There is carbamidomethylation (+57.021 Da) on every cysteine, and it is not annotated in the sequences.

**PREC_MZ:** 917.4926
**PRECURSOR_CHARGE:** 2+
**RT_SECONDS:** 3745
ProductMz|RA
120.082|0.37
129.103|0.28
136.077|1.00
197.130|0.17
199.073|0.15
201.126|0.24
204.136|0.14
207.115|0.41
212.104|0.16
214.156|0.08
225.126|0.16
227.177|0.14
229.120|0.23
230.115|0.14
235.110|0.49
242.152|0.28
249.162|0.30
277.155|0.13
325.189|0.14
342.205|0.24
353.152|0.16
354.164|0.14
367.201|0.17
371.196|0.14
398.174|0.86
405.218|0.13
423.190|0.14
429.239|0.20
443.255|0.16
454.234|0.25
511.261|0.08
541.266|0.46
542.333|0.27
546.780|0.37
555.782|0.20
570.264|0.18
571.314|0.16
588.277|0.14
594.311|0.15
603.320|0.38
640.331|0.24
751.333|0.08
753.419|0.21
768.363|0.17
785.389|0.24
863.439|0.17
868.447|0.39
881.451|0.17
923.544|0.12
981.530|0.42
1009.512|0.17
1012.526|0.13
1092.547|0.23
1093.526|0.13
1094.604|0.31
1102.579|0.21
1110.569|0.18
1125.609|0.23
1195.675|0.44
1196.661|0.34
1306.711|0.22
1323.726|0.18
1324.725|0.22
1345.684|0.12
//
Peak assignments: 204.136 -> y2, 367.201 -> y3, 454.234 -> y4, 541.266 -> y5, 640.331 -> y6, 753.419 -> y7, 868.447 -> y8, 981.530 -> y9, 1195.675 -> y11, 1323.726 -> y12, 235.110 -> b2, 398.174 -> b3, 511.261 -> b4, 129.103 -> y1-H2O, 1306.711 -> y12-NH3, 207.115 -> a2, 201.126 -> internal LD-CO, 212.104 -> internal QT-H2O, 214.156 -> internal IQ-CO, 227.177 -> internal LL, 229.120 -> internal LD, 230.115 -> internal QT, 242.152 -> internal IQ, 249.162 -> internal YI-CO, 277.155 -> internal YI, 342.205 -> internal LLD, 405.218 -> internal YIQ, 443.255 -> internal TLLD, 120.082 -> imm(F), 136.077 -> imm(Y), 1324.725 -> y12 isotope
Peptide matches:
1. SFYIQTLLDIVSSYGK | 99%
Elemental formula: C86H132N18O26; Calculated mass: 1832.9560 Da; Explained intensity: 59%; Stretches of unproven order: S1-F2, T6-L7, G15-K16

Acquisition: The sample material stems from Homo sapiens. The technique used to fragment the peptides was HCD.